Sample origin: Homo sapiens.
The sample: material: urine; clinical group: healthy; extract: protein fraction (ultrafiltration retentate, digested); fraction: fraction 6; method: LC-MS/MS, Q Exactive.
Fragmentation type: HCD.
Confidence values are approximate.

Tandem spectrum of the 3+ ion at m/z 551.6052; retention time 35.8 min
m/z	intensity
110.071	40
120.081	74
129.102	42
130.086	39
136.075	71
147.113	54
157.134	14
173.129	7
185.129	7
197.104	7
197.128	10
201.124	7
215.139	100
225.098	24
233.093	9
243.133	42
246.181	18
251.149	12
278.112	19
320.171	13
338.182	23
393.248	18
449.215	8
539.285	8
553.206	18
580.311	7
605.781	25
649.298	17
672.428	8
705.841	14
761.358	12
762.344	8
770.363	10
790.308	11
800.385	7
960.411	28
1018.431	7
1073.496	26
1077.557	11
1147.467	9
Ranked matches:
  LELSHLC(cam)EYDFVK	99%
Elemental formula: C75H113N17O23S
Matched intensity: 84%
Backbone bonds with an ion: 10 of 12
Species: Homo sapiens
Fragment ions:
110.071	40	imm H
120.081	74	imm F
129.102	42	y1-H2O
130.086	39	y1-NH3
136.075	71	imm Y
147.113	54	y1
157.134	14	?
173.129	7	int LS-CO
185.129	7	?
197.104	7	int SH-CO
197.128	10	y3++
201.124	7	int LS
215.139	100	a2
225.098	24	int SH
233.093	9	?
243.133	42	b2
246.181	18	y2
251.149	12	int HL
278.112	19	?
320.171	13	int LSH-H2O
338.182	23	int LSH
393.248	18	y3
449.215	8	?
539.285	8	?
553.206	18	?
580.311	7	b5
605.781	25	y9++
649.298	17	y10++
672.428	8	?
705.841	14	y11++
761.358	12	y12-H2O++
762.344	8	?
770.363	10	y12++
790.308	11	?
800.385	7	y6
960.411	28	y7
1018.431	7	?
1073.496	26	y8
1077.557	11	?
1147.467	9	?